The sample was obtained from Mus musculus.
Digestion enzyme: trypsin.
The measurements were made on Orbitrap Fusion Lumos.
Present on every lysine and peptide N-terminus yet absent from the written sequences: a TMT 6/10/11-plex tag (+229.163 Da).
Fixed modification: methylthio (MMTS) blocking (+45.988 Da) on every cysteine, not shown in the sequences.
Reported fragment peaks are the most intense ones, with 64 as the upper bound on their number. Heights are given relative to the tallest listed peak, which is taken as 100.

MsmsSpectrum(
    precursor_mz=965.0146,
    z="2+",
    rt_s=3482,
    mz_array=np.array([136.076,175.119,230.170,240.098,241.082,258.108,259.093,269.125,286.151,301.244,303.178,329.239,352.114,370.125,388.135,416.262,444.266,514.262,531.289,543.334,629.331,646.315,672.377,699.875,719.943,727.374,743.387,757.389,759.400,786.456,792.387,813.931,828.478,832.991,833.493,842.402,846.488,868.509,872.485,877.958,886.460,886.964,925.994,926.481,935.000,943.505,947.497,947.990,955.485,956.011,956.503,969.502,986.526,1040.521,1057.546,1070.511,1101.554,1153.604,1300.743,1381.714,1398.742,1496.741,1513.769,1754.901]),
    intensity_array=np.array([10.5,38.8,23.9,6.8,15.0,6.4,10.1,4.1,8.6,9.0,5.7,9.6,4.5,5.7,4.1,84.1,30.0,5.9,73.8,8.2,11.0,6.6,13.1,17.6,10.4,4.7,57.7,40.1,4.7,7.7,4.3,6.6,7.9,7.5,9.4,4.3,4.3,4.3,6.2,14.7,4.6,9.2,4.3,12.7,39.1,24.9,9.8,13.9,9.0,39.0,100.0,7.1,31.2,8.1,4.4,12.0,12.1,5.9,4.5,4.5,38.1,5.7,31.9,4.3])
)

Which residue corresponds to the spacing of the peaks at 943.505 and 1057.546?
The peaks are 114.041 apart, matching asparagine (N) with residue mass 114.043.

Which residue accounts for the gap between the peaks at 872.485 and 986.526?
The gap amounts to 114.041; the matching residue is asparagine (N) at residue mass 114.043.

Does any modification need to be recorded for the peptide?
No.

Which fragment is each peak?
| m/z | ion |
|---|---|
| 956.503 | parent-NH3++ |
| 416.262 | y3+ |
| 531.289 | y4+ |
| 743.387 | y12++ |
| 757.389 | b11++ |
| 956.011 | parent-H2O++ |
| 175.119 | y1+ |
| 1398.742 | b10+ |
| 1513.769 | b11+ |
| 986.526 | y8+ |
| 444.266 | b2+ |
| 943.505 | b6+ |
| 230.170 | cleaved tag |
| 699.875 | b10++ |
| 877.958 | b13++ |
| 672.377 | b4+ |
| 926.481 | b6-NH3+ |
| 1101.554 | y9+ |
| 629.331 | y10++ |
| 329.239 | b1+ |
| 301.244 | a1+ |
| 286.151 | y2-NH3+ |
| 543.334 | b3+ |
| 1040.521 | b7-NH3+ |
| 828.478 | b5+ |
| 969.502 | y8-NH3+ |
| 646.315 | y5+ |
| 813.931 | b12++ |
| 872.485 | y7+ |
| 1153.604 | b8-NH3+ |
| 514.262 | y4-NH3+ |
| 1496.741 | b11-NH3+ |
| 303.178 | y2+ |
| 759.400 | y6+ |
| 1381.714 | b10-NH3+ |
| 1057.546 | b7+ |
| 1754.901 | b13+ |
| 792.387 | y13-NH3++ |

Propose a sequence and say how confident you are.
VDVERDNLIDDLQR (prob. 99%)

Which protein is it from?
Desmin (Des, P31001), residues 175 to 188.

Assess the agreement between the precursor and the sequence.
The mass error is -1.0 ppm, as the calculated m/z is 965.0156.